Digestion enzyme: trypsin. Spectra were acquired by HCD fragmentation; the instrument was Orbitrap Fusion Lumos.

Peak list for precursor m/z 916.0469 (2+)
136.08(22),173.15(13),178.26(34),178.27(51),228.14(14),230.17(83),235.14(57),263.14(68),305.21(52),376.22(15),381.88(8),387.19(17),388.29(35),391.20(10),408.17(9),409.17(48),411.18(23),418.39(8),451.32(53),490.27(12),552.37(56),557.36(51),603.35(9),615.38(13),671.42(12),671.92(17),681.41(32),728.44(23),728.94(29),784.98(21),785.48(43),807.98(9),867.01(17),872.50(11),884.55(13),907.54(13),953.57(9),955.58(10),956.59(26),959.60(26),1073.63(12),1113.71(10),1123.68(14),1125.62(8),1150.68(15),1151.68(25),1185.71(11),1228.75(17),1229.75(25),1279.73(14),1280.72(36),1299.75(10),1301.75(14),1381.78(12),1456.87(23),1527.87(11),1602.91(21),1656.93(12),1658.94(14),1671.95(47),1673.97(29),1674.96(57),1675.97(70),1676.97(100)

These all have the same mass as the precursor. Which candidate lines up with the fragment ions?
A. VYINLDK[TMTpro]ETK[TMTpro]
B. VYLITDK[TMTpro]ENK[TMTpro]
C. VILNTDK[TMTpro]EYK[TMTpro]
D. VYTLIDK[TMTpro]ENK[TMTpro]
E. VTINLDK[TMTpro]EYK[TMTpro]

The answer is VYINLDK[TMTpro]ETK[TMTpro], option A.

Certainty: 0.99
Explained peaks:
136.08  immonium Y
235.14  a2
263.14  b2
305.21  tag ion
376.22  b3
391.20  internal YIN
451.32  y1
490.27  b4
552.37  y2
603.35  b5
671.42  y6²⁺
671.92  y6²⁺ 13C
681.41  y3
728.44  y7²⁺
728.94  y7²⁺ 13C
784.98  y8²⁺
907.54  parent-NH3²⁺
1113.71  y4
1150.68  b7
1228.75  y5
1229.75  y5 13C
1279.73  b8